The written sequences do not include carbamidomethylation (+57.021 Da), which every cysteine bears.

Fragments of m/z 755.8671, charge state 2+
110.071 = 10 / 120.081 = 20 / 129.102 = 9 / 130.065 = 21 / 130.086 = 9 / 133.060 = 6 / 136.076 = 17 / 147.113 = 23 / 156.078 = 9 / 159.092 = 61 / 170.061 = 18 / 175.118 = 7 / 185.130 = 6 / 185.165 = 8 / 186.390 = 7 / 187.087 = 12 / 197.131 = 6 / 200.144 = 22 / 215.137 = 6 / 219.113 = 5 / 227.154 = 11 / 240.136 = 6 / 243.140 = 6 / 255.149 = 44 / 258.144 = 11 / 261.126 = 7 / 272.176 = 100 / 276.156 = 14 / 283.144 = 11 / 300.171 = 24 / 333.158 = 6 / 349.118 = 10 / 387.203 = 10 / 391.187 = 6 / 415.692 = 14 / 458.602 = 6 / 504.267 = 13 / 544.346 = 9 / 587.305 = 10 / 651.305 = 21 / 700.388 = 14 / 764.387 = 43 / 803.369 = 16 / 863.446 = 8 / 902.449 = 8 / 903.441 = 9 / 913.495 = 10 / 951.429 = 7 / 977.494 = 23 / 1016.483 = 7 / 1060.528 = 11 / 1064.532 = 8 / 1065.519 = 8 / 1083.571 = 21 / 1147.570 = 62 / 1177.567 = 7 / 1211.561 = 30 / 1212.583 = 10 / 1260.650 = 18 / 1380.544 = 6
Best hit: WLSM(+15.99)NVLM(+15.99)LDEK
How sure: 99%
Molecular formula: C66H107N15O21S2; Calculated mass: 1509.7207 Da; Error: -0.7 ppm; Share of listed intensity explained: 56%; Bonds covered: 10 of 11; Observed mass: 1509.720 Da; Residues whose order the peaks leave open: W1-L2
Fragment matches: 272.176: a2; 1147.570: y10-CH4SO; 159.092: immonium W; 764.387: y6; 1211.561: y10; 300.171: b2; 147.113: y1; 977.494: y8; 651.305: y5; 1260.650: y11-CH4SO; 700.388: y6-CH4SO; 276.156: y2; 504.267: y4; 258.144: y2-H2O; 587.305: y5-CH4SO; 349.118: int(SM(+15.99)N); 913.495: y8-CH4SO; 387.203: b3; 130.086: y1-NH3; 129.102: y1-H2O; 863.446: y7; 261.126: int(LM(+15.99)); 391.187: y3

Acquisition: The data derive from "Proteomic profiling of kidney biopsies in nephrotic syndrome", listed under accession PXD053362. Source organism: Homo sapiens. Sample details: material: laser-microdissected kidney biopsy tissue (FFPE); clinical group: idiopathic nephrotic syndrome. The sample was digested using trypsin. Recorded with HCD fragmentation (instrument: Orbitrap Exploris 480).